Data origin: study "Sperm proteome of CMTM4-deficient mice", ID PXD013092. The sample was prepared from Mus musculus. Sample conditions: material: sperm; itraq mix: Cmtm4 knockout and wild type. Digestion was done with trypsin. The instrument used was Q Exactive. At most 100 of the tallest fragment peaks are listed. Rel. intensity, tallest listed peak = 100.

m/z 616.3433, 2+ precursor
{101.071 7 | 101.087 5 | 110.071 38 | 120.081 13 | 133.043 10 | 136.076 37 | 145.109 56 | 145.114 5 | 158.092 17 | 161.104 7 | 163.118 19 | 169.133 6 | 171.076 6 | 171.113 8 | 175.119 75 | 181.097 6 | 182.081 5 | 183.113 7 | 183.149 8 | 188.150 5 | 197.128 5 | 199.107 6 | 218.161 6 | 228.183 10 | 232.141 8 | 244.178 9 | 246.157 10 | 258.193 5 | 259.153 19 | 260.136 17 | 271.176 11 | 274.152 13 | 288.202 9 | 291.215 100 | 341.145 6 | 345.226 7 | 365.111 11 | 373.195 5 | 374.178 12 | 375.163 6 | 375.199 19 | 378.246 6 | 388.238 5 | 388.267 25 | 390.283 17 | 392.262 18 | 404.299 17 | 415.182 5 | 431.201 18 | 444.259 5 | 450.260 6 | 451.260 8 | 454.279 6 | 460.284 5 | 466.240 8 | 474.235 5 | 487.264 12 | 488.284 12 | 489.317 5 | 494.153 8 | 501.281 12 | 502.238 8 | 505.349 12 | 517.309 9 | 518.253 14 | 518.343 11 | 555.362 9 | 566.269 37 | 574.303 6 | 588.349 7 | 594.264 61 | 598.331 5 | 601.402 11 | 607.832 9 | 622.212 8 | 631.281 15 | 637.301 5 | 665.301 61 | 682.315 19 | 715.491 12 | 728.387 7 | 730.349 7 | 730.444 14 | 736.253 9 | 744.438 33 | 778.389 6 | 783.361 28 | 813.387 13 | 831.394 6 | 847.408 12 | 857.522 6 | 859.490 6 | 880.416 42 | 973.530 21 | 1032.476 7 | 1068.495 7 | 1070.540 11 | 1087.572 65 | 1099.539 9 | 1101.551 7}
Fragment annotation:
175.119: y_1
288.202: y_2
601.402: y_5
730.444: y_6
859.490: y_7
973.530: y_8
487.264: y_8^2
259.153: b_1
373.195: b_2
502.238: b_3
631.281: b_4
730.349: b_5
831.394: b_6
158.092: y_1-NH3
271.176: y_2-NH3
813.387: b_6-H2O
607.832: precursor-NH3^2
145.109: cleaved tag
Likeliest peptide: (itraq4)-NNEEVTLIR
Estimated confidence: 0.99
Chemical formula: C49[13C]3H90N15[15N]O18 | Precursor mass error: +2.5 ppm | Share of listed intensity explained: 21% | Bond coverage: 8 of 8 | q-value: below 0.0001 | Neutral mass: 1230.672 Da